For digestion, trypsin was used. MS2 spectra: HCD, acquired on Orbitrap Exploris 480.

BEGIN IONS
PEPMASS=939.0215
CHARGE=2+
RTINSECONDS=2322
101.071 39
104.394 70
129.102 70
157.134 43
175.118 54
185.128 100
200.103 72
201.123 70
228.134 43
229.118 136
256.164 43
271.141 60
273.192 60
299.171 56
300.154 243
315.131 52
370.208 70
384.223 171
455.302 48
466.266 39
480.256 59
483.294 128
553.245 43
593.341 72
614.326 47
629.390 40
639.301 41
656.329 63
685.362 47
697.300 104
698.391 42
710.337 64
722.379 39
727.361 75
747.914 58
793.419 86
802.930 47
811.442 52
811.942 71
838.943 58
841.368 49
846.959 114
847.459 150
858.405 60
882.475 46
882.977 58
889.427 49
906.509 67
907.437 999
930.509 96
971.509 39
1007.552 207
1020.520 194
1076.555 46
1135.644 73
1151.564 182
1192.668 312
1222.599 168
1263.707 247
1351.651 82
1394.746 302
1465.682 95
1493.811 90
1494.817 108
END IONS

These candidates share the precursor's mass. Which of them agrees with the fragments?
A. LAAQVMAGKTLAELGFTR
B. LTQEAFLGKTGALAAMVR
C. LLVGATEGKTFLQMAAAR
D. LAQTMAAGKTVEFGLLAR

Answer: A
b and y ion matches: 21 for A, 2 for B, 2 for C and 4 for D.

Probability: 99%
Identified fragments:
m/z 175.118: y1
m/z 480.256: y4
m/z 593.341: y5
m/z 722.379: y6
m/z 793.419: y7
m/z 906.509: y8
m/z 1007.552: y9
m/z 1135.644: y10
m/z 1192.668: y11
m/z 1263.707: y12
m/z 1394.746: y13
m/z 1493.811: y14
m/z 811.442: y15++
m/z 846.959: y16++
m/z 882.475: y17++
m/z 185.128: b2
m/z 256.164: b3
m/z 384.223: b4
m/z 483.294: b5
m/z 614.326: b6
m/z 685.362: b7
m/z 802.930: y15-NH3++
m/z 466.266: b5-NH3
m/z 157.134: a2
m/z 930.509: prec-NH3++
m/z 271.141: internal AAQ
m/z 299.171: internal AQV
m/z 300.154: internal ELG
m/z 370.208: internal AAQV
m/z 101.071: Q immonium
m/z 811.942: y15++ isotope
m/z 847.459: y16++ isotope
m/z 882.977: y17++ isotope
m/z 1494.817: y14 isotope